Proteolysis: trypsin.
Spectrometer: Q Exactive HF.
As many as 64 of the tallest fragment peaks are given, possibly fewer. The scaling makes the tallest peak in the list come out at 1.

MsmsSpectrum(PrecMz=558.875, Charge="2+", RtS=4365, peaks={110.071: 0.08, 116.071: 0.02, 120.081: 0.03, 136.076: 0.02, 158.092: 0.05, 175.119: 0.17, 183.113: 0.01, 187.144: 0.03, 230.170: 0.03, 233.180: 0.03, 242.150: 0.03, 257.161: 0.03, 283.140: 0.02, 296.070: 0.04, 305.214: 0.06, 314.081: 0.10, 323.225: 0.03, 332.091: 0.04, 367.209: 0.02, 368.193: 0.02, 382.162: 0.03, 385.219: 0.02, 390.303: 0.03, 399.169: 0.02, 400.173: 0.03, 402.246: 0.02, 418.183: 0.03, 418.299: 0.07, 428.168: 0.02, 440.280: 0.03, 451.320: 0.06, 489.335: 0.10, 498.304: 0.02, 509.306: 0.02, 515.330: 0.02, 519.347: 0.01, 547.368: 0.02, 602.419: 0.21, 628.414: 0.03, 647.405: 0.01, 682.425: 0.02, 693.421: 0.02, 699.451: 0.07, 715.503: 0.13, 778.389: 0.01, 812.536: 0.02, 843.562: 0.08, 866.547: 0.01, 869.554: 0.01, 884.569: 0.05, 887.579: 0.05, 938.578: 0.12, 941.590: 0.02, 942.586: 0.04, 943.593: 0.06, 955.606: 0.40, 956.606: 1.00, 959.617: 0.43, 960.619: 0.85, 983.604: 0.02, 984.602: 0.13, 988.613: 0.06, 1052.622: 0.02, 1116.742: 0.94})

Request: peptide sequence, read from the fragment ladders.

From precursor m/z 558.875 and charge 2+, the neutral mass comes to 1115.735 Da.

y series from the C-terminal end, starting value H2O + H+ (19.018):
y1 175.119: +156.101 = R
y3 402.246: +227.127 = maybe A + R, or L/I + N, or Q + V; order not shown
y4 515.330: +113.084 = L/I
y5 628.414: +113.084 = L/I
y6 699.451: +71.037 = A
From the end of the y ladder to the whole peptide (MH+): 417.29 = L/I with the terminal +304.21

Starting from a proton (1.007), the b series reads from the N-terminus:
b1 418.299: +417.292 = L/I with the terminal +304.21
b2 489.335: +71.036 = A
b3 602.419: +113.084 = L/I
b4 715.503: +113.084 = L/I
b5 843.562: +128.059 = Q
How far from the last b ion to MH+ minus water? 255.17 = maybe R + V; order not shown

Joining the ladders at b 843.562 and y 175.119: 99.07 = V

Result: (tmtpro)-LALLQVR, 1115.735 Da (calculated). Telling L from I takes more than these masses.

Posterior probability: 0.99
Ion assignments: 175.119: y1+ +R; 402.246: y3+ +QV; 515.330: y4+ +L; 628.414: y5+ +L; 699.451: y6+ +A; 418.299: b1+ +(tmtpro)-L; 489.335: b2+ +A; 602.419: b3+ +L; 715.503: b4+ +L; 843.562: b5+ +Q; 158.092: y1-NH3+; 257.161: y2-NH3+; 385.219: y3-NH3+; 498.304: y4-NH3+; 682.425: y6-NH3+; 390.303: a1+; 1116.742: precursor+; 305.214: cleaved tag